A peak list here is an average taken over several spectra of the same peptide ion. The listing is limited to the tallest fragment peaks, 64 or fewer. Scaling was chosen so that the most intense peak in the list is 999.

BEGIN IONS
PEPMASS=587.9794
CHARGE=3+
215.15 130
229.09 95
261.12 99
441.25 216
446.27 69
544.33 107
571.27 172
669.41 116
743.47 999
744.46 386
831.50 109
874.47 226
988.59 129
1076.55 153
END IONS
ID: GGAVGTLMSNMGLELALK (60%)
Fragment assignments:
* 669.41 = b8-H2O or y6-NH3
* 743.47 = y7
* 744.46 = y7+i
* 874.47 = y8
* 988.59 = y9
* 1076.55 = b12

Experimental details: The biological source of the sample is Escherichia coli. Fragmentation used: HCD. Fragment tolerance: 0.5 m/z.